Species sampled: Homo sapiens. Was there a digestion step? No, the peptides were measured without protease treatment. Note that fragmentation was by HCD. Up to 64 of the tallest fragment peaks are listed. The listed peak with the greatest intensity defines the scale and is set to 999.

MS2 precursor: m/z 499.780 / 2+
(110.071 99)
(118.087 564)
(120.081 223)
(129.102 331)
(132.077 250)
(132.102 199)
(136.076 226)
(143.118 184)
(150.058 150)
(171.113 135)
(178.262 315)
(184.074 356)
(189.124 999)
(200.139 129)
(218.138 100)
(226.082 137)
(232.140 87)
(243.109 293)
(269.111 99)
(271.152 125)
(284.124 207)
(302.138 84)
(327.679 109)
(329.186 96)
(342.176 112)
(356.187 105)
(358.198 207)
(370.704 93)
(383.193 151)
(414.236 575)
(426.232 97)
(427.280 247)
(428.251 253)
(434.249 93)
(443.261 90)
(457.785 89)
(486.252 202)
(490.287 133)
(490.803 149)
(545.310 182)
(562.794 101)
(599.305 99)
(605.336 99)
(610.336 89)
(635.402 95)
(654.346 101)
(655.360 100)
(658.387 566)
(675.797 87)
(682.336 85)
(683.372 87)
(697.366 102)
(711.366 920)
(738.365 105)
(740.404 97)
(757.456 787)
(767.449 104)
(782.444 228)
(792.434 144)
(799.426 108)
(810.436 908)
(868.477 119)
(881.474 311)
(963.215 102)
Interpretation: KADLPEGVAV (confidence 99%)
Modified residues: none
Theoretical neutral mass: 997.5444 Da
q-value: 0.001
From protein: Mitochondrial Rho GTPase 2 (RHOT2, Q8IXI1)
Protein's organism: Homo sapiens
Precursor neutral mass: 997.545 Da
Residues whose order the peaks leave open: K1-A2, D3-L4, P5-E6
Matched peaks: y1 (118.09), y2-H2O (171.11), y2 (189.12), b2 (200.14), internal PEG (284.12), b6++ (327.68), b7++ (356.19), internal PEGV (383.19), b4 (428.25), b6 (654.35), a7 (683.37), b7 (711.37), a8 (782.44), b8-H2O (792.43), y8 (799.43), b8 (810.44), b9 (881.47)